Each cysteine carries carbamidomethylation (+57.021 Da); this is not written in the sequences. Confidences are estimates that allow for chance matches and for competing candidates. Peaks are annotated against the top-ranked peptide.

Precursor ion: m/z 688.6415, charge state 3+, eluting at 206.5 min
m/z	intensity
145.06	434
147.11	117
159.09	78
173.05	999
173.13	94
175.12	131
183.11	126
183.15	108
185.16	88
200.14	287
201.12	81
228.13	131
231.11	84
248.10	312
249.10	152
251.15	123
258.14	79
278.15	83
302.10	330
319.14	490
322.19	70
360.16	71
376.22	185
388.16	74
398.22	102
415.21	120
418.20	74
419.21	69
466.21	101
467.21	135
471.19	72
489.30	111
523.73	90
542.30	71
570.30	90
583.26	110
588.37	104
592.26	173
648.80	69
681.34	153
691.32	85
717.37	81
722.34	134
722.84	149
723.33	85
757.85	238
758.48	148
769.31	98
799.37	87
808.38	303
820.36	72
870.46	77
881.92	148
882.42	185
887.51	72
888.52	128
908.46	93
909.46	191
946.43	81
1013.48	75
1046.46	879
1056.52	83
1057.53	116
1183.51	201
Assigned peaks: {"147.11": "y1 +K", "278.15": "y2 +M", "415.21": "y3 +H", "691.32": "y5 +FE", "820.36": "y6 +E", "1046.46": "y8 +PE", "523.73": "y8++", "1183.51": "y9 +H", "592.26": "y9++", "648.80": "y10++ +L", "722.34": "y11++ +F", "757.85": "y12++ +A", "808.38": "y13++ +T", "881.92": "y14++ +F", "946.43": "y15++ +E", "173.05": "b1 +(carb)-E", "302.10": "b2 +E", "466.21": "y7-H2O++", "583.26": "y9-H2O++", "799.37": "y13-H2O++", "145.06": "a1", "251.15": "int LH", "398.22": "int FLH", "769.31": "int PEEFEH", "722.84": "y11++ isotope", "882.42": "y14++ isotope"}
ID: (carb)-EEFTAFLHPEEFEHMK (0.99)
Calculated mass: 2062.9095 Da
Precursor error: -3.3 ppm
Share of listed intensity explained: 54%
Bond coverage: 13 of 15
Protein match: Reticulocalbin-1 (RCN1, Q15293)
Precursor neutral mass: 2062.903 Da

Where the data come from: The sample was taken from Homo sapiens. Conditions of this sample: material: glioblastoma cell line cells. The experiment used HCD for fragmentation.